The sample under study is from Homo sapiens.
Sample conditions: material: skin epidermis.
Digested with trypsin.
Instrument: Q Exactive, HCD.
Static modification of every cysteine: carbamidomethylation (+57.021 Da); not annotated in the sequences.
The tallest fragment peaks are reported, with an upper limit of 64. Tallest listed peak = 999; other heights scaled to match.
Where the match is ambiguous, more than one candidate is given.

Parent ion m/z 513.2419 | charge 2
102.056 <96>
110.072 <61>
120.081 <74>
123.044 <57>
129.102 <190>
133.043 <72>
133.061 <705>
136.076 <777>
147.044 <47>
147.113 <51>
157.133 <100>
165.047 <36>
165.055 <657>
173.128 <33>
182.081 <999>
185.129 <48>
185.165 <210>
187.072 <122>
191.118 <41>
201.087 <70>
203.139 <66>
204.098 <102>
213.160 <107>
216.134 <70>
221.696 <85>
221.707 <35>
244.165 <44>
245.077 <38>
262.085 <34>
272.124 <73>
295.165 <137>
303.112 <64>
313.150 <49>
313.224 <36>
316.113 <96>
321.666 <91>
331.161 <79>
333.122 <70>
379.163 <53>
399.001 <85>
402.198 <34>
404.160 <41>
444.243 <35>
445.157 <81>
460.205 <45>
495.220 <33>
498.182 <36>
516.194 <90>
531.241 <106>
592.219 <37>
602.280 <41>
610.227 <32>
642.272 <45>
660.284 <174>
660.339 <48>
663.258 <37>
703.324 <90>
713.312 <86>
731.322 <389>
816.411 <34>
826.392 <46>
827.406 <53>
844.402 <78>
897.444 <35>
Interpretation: SKDEAEALY
Estimated probability: 0.99
Molecular formula: C44H68N10O18 | Share of listed intensity explained: 50% | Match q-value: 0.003 | Source protein: Keratin, type II cytoskeletal 1b (KRT77, Q7Z794) | Measured neutral mass: 1024.469 Da | Termini: one end was not made by the enzyme | Order taken from the database: S1-K2
Fragment matches: 182.08 = y1, 136.08 = imm Y, 731.32 = b7, 660.28 = b6, 295.17 = y2, 531.24 = b5, 157.13 = int(AL-CO), 316.11 = int(DEA), 102.06 = imm E, 703.32 = a7, 713.31 = b7-H2O, 445.16 = int(DEAE), 331.16 = b3, 844.40 = b8, 272.12 = int(AEA), 201.09 = int(EA), 216.13 = b2, 313.15 = b3-H2O, 185.13 = int(AL), 826.39 = b8-H2O, 642.27 = b6-H2O, 460.21 = b4, 245.08 = int(DE), 816.41 = a8